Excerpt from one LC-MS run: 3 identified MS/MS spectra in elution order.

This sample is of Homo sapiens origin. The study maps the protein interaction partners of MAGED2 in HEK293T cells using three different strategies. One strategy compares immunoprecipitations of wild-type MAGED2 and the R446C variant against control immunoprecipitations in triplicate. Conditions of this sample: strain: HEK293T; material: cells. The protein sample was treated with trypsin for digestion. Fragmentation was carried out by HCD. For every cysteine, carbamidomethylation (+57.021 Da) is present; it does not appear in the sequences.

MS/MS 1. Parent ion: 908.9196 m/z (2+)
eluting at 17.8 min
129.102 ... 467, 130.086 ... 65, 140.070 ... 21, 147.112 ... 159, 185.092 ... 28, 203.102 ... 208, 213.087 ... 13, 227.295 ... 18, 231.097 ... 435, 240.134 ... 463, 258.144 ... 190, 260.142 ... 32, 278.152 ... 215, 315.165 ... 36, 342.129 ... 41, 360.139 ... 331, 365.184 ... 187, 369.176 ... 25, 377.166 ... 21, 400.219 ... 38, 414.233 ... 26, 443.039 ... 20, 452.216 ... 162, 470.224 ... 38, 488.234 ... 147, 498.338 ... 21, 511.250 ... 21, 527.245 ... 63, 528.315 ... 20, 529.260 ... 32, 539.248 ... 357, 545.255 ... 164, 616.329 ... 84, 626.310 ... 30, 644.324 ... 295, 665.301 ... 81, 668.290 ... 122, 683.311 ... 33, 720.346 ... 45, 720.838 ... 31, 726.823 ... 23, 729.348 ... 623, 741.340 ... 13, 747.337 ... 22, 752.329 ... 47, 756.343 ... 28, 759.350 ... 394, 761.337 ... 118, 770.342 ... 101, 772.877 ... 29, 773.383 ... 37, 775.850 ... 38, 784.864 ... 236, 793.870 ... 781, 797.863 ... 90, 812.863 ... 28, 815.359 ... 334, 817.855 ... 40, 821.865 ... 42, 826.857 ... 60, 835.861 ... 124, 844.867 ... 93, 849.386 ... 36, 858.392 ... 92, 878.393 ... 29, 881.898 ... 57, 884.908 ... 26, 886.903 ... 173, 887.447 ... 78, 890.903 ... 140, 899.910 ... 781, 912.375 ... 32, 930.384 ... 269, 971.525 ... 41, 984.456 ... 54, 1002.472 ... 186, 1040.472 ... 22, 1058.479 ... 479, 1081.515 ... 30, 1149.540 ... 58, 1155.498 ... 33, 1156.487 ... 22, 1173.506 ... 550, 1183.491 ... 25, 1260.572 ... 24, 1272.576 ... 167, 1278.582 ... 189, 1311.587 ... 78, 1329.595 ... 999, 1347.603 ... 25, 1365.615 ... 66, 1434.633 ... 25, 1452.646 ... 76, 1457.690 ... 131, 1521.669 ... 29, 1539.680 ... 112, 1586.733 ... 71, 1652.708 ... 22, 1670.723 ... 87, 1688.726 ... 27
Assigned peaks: y1 +K = 147.11 | y2 +M = 278.15 | y3 +S = 365.18 | y4 +S = 452.22 | y5 +S = 539.25 | y6 +E = 668.29 | y7 +F = 815.36 | y8 +D = 930.38 | y9 +K = 1058.48 | y10 +D = 1173.51 | y11 +V = 1272.58 | y12 +G = 1329.60 | y12++ = 665.30 | y13 +K = 1457.69 | y13++ = 729.35 | y14 +E = 1586.73 | y14++ = 793.87 | y15++ +E = 858.39 | b2 +TE = 231.10 | b3 +E = 360.14 | b4 +K = 488.23 | b5 +G = 545.26 | b6 +V = 644.32 | b7 +D = 759.35 | b8 +K = 887.45 | b9 +D = 1002.47 | b10 +F = 1149.54 | b11 +E = 1278.58 | b12 +S = 1365.62 | b12++ = 683.31 | b13 +S = 1452.65 | b13++ = 726.82 | b14 +S = 1539.68 | b14++ = 770.34 | b15 +M = 1670.72 | b15++ = 835.86 | y1-H2O = 129.10 | y1-NH3 = 130.09 | y2-H2O = 260.14 | y8-H2O = 912.38 | y9-H2O = 1040.47 | y10-H2O = 1155.50 | y10-NH3 = 1156.49 | y12-H2O = 1311.59 | y13-H2O++ = 720.35 | y13-NH3++ = 720.84 | y14-H2O++ = 784.86 | y15-H2O++ = 849.39 | b2-H2O = 213.09 | b3-H2O = 342.13 | b4-H2O = 470.22 | b5-H2O = 527.25 | b6-H2O = 626.31 | b7-H2O = 741.34 | b9-H2O = 984.46 | b11-H2O = 1260.57 | b12-H2O = 1347.60 | b13-H2O = 1434.63 | b14-H2O = 1521.67 | b14-H2O++ = 761.34 | b15-H2O = 1652.71 | b15-H2O++ = 826.86 | a2 = 203.10 | a6 = 616.33 | prec-H2O++ = 899.91 | EK-H2O internal = 240.13 | EK internal = 258.14 | EKG internal = 315.17 | KGVD internal = 400.22 | EKGV internal = 414.23
Sequence: TEEKGVDKDFESSSMK
Match confidence: 99%
Modified residues: none

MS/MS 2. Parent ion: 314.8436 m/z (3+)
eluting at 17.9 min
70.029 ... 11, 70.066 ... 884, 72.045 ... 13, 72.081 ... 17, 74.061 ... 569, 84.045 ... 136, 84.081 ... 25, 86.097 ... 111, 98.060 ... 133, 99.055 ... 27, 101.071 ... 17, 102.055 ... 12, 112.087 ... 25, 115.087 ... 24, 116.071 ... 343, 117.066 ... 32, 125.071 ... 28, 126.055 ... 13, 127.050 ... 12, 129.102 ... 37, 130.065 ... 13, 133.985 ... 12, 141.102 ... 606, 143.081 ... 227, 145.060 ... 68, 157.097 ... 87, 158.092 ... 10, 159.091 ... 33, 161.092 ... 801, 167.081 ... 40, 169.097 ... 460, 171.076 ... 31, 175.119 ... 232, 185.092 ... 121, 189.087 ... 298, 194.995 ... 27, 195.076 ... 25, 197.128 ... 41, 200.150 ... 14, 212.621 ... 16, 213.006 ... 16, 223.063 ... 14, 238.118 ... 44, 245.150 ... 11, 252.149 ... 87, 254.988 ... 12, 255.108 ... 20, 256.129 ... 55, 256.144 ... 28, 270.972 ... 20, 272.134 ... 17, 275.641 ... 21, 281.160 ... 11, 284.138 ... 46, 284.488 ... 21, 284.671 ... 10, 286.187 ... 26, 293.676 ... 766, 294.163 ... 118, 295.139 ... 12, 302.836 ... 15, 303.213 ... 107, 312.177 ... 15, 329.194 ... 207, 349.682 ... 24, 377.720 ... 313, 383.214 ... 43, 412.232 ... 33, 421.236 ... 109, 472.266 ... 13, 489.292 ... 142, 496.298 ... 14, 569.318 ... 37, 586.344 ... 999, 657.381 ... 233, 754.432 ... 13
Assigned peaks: y1 +R = 175.12 | y2 +K = 303.21 | y3 +W = 489.29 | y3++ = 245.15 | y4 +P = 586.34 | y4++ = 293.68 | y5 +A = 657.38 | y5++ = 329.19 | y6 +P = 754.43 | y6++ = 377.72 | y6+++ = 252.15 | y7++ +S = 421.24 | y7+++ = 281.16 | b2 +TS = 189.09 | y1-NH3 = 158.09 | y2-NH3 = 286.19 | y3-NH3 = 472.27 | y4-NH3 = 569.32 | y7-H2O++ = 412.23 | b2-H2O = 171.08 | a1 = 74.06 | a2 = 161.09 | PA-CO internal = 141.10 | SP-CO internal = 157.10 | SP-H2O internal = 167.08 | PA internal = 169.10 | SP internal = 185.09 | SPA-H2O internal = 238.12 | SPA internal = 256.13 | PW-CO internal = 256.14 | PW internal = 284.14 | P immonium = 70.07 | K-NH3 immonium = 84.08 | R-NH3 immonium = 112.09 | W immonium = 159.09
Sequence: TSPAPWKR
Match confidence: 99%
Modified residues: none

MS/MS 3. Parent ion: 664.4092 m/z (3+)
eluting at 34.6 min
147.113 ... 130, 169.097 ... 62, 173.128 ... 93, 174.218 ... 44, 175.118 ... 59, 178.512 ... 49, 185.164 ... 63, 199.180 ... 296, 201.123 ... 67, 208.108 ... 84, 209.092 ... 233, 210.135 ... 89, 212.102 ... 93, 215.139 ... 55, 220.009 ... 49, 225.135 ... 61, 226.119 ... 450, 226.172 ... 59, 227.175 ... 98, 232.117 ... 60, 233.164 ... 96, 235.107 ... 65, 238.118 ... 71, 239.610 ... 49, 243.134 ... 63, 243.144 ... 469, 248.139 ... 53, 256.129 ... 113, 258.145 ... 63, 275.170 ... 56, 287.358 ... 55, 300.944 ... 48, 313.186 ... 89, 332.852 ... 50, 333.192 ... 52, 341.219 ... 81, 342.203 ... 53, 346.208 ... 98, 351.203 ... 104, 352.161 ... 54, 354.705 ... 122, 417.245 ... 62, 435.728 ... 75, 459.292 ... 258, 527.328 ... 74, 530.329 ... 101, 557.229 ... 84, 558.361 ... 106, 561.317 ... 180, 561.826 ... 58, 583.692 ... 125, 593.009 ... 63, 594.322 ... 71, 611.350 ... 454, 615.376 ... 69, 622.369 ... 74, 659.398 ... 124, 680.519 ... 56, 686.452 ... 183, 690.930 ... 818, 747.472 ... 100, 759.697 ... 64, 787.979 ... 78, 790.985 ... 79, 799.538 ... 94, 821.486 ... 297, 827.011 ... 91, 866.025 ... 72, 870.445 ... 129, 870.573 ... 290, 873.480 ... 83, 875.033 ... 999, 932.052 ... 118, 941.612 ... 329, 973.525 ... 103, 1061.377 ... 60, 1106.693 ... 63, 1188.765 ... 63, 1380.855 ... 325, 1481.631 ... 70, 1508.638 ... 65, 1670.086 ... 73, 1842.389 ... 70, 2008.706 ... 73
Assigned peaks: y1 +K = 147.11 | y2 +Q = 275.17 | y3 +A = 346.21 | y4 +L = 459.29 | y5 +V = 558.36 | y6 +K = 686.45 | y7 +L = 799.54 | y8 +A = 870.57 | y9 +A = 941.61 | y13 = 1380.86 | y13++ = 690.93 | y14++ +L = 747.47 | y15++ +S = 790.99 | y17++ +PA = 875.03 | y17+++ = 583.69 | y18++ +N = 932.05 | b2 +KN = 243.14 | b6 = 611.35 | b7++ +P = 354.71 | b8 +L = 821.49 | b11++ +TQA = 561.32 | y2-NH3 = 258.15 | y17-H2O++ = 866.03 | b2-H2O = 225.14 | b2-NH3 = 226.12 | b6-NH3 = 594.32 | PA internal = 169.10 | SL-CO internal = 173.13 | SL internal = 201.12 | NP internal = 212.10 | LT internal = 215.14 | PAS-H2O internal = 238.12 | PAS internal = 256.13 | LAQ internal = 313.19
Sequence: KNPASLPLTQAALKVLAQK
Match confidence: 99%
Modified residues: none